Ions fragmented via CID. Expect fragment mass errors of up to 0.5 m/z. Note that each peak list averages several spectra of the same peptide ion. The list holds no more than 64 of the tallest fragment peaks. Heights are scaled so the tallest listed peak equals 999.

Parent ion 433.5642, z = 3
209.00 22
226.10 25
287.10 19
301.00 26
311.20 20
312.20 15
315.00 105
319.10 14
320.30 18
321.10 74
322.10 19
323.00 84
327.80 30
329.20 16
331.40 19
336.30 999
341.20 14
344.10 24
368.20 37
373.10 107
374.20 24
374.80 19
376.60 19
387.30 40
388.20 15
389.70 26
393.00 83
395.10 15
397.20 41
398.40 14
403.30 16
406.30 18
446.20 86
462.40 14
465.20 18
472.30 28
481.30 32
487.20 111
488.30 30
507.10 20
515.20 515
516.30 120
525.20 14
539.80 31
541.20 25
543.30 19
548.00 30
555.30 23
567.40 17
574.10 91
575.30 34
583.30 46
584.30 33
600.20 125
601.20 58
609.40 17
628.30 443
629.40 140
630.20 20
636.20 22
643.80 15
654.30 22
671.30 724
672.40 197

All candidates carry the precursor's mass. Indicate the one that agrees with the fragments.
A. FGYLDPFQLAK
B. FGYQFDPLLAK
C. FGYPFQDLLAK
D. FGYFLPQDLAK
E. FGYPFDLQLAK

Final answer: D, FGYFLPQDLAK. Matched b and y ions: 4 for A, 5 for B, 5 for C, 10 for D and 6 for E.

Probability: 99%
Peaks accounted for: b5^2+ = 315.00, y6^2+ = 336.30, b3 = 368.20, y7^2+ = 393.00, y4 = 446.20, a4 = 487.20, b4 = 515.20, b4 iso1 = 516.30, b9^2+ = 541.20, b5 = 628.30, b5 iso1 = 629.40, y6 = 671.30, y6 iso1 = 672.40